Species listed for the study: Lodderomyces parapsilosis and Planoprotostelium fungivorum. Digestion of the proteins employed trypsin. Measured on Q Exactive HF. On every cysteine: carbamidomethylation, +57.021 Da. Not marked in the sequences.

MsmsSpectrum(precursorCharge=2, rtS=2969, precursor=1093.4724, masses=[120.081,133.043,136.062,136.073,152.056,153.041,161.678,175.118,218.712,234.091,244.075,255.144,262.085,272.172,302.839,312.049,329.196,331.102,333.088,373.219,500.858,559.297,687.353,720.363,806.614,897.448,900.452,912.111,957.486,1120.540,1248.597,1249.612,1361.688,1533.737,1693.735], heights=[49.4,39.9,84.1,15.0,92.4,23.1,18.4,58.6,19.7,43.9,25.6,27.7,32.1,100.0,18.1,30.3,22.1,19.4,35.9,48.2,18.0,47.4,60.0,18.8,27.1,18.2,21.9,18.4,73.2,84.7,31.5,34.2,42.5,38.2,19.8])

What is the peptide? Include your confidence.
CTSGSCGDLQYGNVQWTPR (99%)

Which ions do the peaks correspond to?
133.043 a1 | 136.073 Y immonium | 175.118 y1 | 234.091 a2 | 244.075 b2-18 | 255.144 y2-17 | 262.085 b2 | 272.172 y2 | 331.102 b3-18 | 373.219 y3 | 559.297 y4 | 687.353 y5 | 900.452 y7 | 957.486 y8 | 1120.540 y9 | 1248.597 y10 | 1361.688 y11 | 1533.737 y13